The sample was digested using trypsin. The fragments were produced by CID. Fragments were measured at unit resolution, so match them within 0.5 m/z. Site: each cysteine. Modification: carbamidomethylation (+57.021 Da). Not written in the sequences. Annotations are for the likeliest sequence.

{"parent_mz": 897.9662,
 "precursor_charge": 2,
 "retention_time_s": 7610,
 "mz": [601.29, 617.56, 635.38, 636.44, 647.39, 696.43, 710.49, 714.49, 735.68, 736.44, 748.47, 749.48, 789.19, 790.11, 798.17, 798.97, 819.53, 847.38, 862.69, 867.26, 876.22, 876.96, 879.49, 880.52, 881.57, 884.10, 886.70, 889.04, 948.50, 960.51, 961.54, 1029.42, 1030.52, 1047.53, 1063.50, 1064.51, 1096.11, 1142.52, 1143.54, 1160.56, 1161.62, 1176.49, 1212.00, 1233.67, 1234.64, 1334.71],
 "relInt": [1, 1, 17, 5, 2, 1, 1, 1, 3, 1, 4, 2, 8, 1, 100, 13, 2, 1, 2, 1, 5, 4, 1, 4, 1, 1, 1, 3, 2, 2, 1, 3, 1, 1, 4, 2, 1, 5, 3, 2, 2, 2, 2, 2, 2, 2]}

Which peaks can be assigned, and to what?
{"635.38": "y5", "636.44": "y5 M+1", "748.47": "y6", "749.48": "y6 M+1", "789.19": "y14-18^2+", "798.17": "y14^2+", "819.53": "y7", "889.04": "parent-18^2+", "1029.42": "b10-18", "1030.52": "b10-18 M+1", "1063.50": "y9", "1064.51": "y9 M+1", "1142.52": "b11-18", "1143.54": "b11-18 M+1", "1160.56": "b11", "1161.62": "b11 M+1", "1176.49": "y10"}

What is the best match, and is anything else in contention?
{"SIPYGTIDEALPYLSR": "confident"}

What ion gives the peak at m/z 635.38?
m/z 635.38 is identified as y5, representing the last 5 residues (PYLSR), charge 1+.

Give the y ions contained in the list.
y5, y6, y7, y9, y10 and y14.